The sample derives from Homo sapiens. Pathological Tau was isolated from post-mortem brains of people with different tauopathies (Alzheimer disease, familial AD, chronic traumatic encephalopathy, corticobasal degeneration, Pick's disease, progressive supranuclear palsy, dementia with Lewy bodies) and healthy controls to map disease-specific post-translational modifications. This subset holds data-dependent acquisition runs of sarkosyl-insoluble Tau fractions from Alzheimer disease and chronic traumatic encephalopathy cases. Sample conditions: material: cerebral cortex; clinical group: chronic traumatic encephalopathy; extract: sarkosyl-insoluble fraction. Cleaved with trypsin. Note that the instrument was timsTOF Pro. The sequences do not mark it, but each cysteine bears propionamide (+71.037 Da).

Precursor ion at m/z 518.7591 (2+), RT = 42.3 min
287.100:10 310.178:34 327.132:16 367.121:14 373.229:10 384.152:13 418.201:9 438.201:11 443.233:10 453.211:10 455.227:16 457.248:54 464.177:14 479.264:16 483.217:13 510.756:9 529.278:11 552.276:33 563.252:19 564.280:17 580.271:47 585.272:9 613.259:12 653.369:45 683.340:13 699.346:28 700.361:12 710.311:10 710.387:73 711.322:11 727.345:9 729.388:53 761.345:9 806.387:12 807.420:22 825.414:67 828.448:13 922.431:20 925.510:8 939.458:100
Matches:
1. PNDGPVFYK (99%)
Chemical formula: C49H69N11O14 | Calculated mass: 1035.5025 Da | Precursor error: +1.1 ppm | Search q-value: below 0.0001 | Protein: CB1 cannabinoid receptor-interacting protein 1 (CNRIP1, Q96F85) | Residues: 18-26 | Species: Homo sapiens | Observed mass: 1035.504 Da
Marked peaks: {"310.178": "y2", "457.248": "y3", "653.369": "y5", "710.387": "y6", "825.414": "y7", "939.458": "y8", "327.132": "b3", "384.152": "b4", "580.271": "b6", "727.345": "b7", "922.431": "y8-NH3", "367.121": "b4-NH3", "464.177": "b5-NH3", "563.252": "b6-NH3", "710.311": "b7-NH3", "552.276": "a6", "699.346": "a7", "287.100": "internal-NDG"}